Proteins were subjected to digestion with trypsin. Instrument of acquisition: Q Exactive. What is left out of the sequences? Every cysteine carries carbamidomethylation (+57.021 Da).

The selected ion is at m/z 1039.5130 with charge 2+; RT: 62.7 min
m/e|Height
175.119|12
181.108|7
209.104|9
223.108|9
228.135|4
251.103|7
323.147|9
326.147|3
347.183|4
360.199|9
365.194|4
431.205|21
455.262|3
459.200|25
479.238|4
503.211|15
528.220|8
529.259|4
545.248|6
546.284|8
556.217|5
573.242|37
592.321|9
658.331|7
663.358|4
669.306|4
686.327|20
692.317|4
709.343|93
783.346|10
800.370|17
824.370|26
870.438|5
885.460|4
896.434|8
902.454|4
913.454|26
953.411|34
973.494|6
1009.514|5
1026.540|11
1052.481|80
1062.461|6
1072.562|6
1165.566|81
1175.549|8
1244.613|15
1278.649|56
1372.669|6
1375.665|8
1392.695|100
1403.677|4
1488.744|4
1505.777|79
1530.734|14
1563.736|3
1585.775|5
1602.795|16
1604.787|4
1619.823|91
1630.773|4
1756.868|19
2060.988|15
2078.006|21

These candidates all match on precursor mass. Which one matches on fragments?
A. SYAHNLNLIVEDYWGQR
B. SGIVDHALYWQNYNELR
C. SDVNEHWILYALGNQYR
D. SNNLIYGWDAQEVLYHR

It is A, SYAHNLNLIVEDYWGQR. Matched b and y fragment ions: 20 for A, 1 for B, 1 for C and 1 for D.

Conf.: 0.99
Peak assignments: y(1) 175.119, y(3) 360.199, y(4) 546.284, y(5) 709.343, y(6) 824.370, y(7) 953.411, y(8) 1052.481, y(9) 1165.566, y(10) 1278.649, y(11) 1392.695, y(12) 1505.777, y(13) 1619.823, y(14) 1756.868, b(2) 251.103, b(4) 459.200, b(5) 573.242, b(6) 686.327, b(7) 800.370, b(8) 913.454, b(9) 1026.540, y(5)-NH3 692.317, y(11)-NH3 1375.665, y(12)-NH3 1488.744, y(13)-NH3 1602.795, y(14)-NH3^2 870.438, b(5)-NH3 556.217, b(6)-NH3 669.306, b(7)-NH3 783.346, b(8)-NH3 896.434, b(9)-NH3 1009.514, a(2) 223.108, a(4) 431.205, a(5) 545.248, a(6) 658.331, a(8) 885.460, precursor 2078.006, int(AH-CO) 181.108, int(AH) 209.104, int(NL) 228.135, int(AHN) 323.147, int(HNL) 365.194, int(NLNL) 455.262, int(HNLN) 479.238
Another precursor seems to contribute: ALNSYGTQGDVAFYGNVFR, charge 2, m/z 1040.00; its peaks: y(5) 592.321, y(7) 902.454, y(8) 973.494, y(9) 1072.562, y(11) 1244.613, y(12) 1372.669, y(14) 1530.734